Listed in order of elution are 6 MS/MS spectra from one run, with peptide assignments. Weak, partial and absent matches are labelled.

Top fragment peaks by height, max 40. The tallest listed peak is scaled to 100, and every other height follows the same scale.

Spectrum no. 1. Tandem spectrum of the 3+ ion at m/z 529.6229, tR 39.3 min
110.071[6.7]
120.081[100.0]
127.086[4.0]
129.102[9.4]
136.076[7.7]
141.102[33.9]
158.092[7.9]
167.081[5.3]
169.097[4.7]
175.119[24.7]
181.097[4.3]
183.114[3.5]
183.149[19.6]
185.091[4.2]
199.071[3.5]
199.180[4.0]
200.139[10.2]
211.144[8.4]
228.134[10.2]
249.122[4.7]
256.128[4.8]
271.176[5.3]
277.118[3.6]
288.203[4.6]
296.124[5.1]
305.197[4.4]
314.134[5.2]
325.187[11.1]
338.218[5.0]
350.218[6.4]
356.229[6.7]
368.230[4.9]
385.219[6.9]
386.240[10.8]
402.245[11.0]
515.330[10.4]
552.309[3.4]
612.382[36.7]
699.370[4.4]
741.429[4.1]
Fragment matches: 120.08 (imm. F), 612.38 (y5), 175.12 (y1), 183.15 (internal-LP-CO), 325.19 (internal-PIN), 402.25 (y3), 386.24 (b3), 515.33 (y4), 228.13 (internal-IN), 200.14 (internal-IN-CO), 211.14 (internal-LP), 158.09 (y1-NH3), 385.22 (y3-NH3), 271.18 (y2-NH3), 167.08 (internal-PS-H2O), 314.13 (internal-PSE), 296.12 (internal-PSE-H2O), 368.23 (b3-H2O), 256.13 (b2-NH3), 249.12 (internal-EF-CO), 288.20 (y2), 699.37 (b6), 185.09 (internal-PS), 741.43 (y6), 277.12 (internal-EF), 552.31 (b5-H2O)
Possible identities:
  (cam)-KSLPSEFEPINLR - 0.55
  K(cam)SLPSEFEPINLR - 0.15
  something else - 0.30
The peaks do not settle the modification site.
Precursor neutral mass: 1585.847 Da

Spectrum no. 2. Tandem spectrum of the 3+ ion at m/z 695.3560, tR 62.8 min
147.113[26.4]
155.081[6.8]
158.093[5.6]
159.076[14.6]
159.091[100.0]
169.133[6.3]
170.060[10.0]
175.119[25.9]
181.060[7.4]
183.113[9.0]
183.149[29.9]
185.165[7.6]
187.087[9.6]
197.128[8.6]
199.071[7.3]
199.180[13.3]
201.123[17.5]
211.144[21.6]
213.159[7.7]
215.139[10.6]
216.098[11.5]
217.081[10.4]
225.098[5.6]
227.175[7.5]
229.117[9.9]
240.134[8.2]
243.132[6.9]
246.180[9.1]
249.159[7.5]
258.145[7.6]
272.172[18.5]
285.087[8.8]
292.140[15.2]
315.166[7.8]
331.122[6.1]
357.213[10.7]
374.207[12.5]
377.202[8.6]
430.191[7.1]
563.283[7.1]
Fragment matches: 159.09 (imm. W), 147.11 (y1), 292.14 (b2-NH3), 374.21 (internal-YPI), 377.20 (y3), 258.15 (y2-H2O), 563.28 (y4)
Possible identities:
  (carb)-KHSEFISYPIYLWTEK - 0.20
  K(carb)HSEFISYPIYLWTEK - 0.15
  something else - 0.65
The peaks do not settle the modification site.
Precursor neutral mass: 2083.046 Da

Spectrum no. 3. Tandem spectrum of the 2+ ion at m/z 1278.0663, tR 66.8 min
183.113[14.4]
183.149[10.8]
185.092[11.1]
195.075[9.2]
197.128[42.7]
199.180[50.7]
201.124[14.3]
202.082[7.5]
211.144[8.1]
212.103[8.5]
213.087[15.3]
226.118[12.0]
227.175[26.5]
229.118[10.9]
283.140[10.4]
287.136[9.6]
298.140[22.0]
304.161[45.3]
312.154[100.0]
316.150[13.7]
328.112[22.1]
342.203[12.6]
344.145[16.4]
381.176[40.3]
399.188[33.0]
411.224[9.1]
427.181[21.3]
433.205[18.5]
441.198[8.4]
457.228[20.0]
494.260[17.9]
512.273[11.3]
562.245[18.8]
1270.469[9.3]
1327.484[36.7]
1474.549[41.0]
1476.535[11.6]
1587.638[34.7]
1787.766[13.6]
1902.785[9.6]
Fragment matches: 312.15 (internal-DPV), 199.18 (a2), 304.16 (y2), 197.13 (internal-PV), 1474.55 (y12), 1327.48 (y11), 1587.64 (y13), 399.19 (internal-PVDS), 227.18 (b2), 328.11 (internal-DDP), 298.14 (internal-DSI-H2O), 427.18 (internal-DDPV), 457.23 (b4), 562.25 (y4), 433.21 (y3), 344.15 (internal-LDD), 213.09 (internal-DP), 183.11 (internal-SI-H2O), 201.12 (internal-SI), 316.15 (internal-DSI), 1787.77 (y15), 342.20 (b3), 512.27 (internal-PVDSI), 185.09 (internal-DP-CO), 229.12 (internal-LD), 287.14 (y2-NH3), 1902.79 (y16), 1270.47 (y10), 441.20 (internal-LDDP)
Possible identities:
  LLDDPVDSIIFGC(pam)SSC(cam)AEEEER - 0.70
  something else - 0.30
Precursor neutral mass: 2554.118 Da

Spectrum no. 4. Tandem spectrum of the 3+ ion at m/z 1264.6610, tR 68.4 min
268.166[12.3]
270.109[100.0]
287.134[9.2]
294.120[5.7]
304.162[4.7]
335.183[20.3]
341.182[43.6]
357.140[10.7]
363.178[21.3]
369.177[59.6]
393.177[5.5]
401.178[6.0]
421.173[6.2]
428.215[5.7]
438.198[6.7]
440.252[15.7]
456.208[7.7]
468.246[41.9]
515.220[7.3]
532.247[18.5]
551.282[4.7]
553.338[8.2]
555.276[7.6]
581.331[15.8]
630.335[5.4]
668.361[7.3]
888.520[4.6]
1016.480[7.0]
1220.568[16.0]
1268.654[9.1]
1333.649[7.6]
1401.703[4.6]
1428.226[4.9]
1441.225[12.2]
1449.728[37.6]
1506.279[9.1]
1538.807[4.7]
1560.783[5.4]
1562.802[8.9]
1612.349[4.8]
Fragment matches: -
Possible identities: none found
Precursor neutral mass: 3790.961 Da

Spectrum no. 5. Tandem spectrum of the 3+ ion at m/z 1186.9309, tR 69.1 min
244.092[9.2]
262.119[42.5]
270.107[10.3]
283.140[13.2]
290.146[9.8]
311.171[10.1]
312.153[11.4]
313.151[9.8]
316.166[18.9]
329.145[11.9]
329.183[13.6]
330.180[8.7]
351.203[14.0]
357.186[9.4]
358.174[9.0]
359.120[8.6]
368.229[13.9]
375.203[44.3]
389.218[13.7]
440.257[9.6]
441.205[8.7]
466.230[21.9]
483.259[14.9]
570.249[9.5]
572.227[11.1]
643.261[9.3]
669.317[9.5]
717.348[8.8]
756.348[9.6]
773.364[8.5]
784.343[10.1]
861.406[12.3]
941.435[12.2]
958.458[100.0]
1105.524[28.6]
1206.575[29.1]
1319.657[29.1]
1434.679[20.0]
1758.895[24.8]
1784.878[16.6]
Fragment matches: -
Possible identities: no reliable match
Precursor neutral mass: 3557.771 Da

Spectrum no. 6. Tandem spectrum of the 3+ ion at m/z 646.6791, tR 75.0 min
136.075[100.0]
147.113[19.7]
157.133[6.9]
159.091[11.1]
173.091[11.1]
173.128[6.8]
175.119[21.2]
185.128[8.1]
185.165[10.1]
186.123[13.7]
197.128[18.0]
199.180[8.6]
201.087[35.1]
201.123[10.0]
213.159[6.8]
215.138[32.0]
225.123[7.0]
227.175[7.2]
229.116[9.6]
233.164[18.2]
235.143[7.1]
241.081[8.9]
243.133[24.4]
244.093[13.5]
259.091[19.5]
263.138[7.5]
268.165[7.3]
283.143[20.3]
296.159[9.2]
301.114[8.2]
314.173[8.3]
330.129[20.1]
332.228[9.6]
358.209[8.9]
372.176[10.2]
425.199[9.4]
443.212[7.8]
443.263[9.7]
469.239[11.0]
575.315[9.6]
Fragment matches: -
Possible identities: unknown
Precursor neutral mass: 1937.015 Da

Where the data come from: Digestion of the proteins employed trypsin. Which fragmentation method? HCD.